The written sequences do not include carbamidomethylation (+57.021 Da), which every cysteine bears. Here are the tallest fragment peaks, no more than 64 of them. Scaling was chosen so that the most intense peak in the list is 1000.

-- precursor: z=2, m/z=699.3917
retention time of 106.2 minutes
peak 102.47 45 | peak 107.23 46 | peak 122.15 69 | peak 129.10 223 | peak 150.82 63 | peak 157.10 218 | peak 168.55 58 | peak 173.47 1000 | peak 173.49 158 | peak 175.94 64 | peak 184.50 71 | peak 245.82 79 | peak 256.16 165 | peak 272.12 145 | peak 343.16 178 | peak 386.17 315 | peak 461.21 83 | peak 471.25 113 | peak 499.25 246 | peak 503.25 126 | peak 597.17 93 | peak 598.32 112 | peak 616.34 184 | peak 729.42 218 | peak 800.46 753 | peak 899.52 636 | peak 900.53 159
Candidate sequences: {"(carb)-LDNLVAILDVNR": "85%", "other": "15%"}
Mods: carbamylation on the N-terminus | Theoretical neutral mass: 1396.7674 Da | Precursor error: +1.0 ppm | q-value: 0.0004
Peak labels:
mz,ion
503.25,y4
616.34,y5
729.42,y6
800.46,y7
899.52,y8
157.10,b1
272.12,b2
386.17,b3
499.25,b4
598.32,b5
129.10,a1
471.25,a4
343.16,internal DNL

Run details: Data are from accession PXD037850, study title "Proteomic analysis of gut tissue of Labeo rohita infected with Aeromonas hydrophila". Derived from Labeo rohita. Conditions of this sample: material: intestine tissue; treatment: vehicle (PBS injection); time: 48 hours post infection. Protease for the digest: trypsin. Instrument: Orbitrap Fusion; fragmentation: HCD.